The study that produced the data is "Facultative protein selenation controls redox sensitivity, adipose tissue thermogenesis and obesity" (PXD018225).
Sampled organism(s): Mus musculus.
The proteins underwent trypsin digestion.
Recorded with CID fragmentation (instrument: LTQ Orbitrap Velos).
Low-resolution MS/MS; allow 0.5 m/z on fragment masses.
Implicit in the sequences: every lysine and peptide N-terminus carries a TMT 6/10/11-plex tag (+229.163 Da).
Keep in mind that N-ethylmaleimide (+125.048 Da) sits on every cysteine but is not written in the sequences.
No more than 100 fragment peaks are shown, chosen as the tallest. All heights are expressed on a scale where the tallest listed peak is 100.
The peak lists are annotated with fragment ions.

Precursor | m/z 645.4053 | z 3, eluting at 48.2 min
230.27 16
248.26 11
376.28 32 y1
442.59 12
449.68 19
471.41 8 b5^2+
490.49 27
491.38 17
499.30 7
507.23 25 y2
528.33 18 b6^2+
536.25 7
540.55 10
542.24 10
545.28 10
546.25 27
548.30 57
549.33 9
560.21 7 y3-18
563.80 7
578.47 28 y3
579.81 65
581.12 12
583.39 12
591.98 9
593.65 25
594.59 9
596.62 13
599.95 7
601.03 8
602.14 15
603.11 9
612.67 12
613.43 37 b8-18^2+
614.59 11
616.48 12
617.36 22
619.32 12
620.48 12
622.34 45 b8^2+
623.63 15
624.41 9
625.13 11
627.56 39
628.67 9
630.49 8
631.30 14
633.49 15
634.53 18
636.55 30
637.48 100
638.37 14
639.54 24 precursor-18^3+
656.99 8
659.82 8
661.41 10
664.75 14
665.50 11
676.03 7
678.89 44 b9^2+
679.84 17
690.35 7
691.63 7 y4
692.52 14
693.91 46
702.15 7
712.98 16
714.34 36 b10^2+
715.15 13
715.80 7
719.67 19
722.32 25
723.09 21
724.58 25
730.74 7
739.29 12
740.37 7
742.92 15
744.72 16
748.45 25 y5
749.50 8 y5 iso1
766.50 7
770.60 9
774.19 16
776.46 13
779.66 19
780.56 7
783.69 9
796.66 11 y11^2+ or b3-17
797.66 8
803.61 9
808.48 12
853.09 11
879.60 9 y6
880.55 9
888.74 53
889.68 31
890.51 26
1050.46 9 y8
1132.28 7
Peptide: LKIAGNMGLAMK
Confidence: high
Modified residues: only the fixed ones
Formula: C78[13C]12H159N18[15N]3O20S2
Monoisotopic mass: 1933.1825 Da
Error: +6.0 ppm
Share of listed intensity explained: 21%
Bond coverage: 8 of 11
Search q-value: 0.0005
Protein match: Sterol carrier protein 2 (Scp2, P32020)
Organism: Mus musculus
Observed mass: 1933.194 Da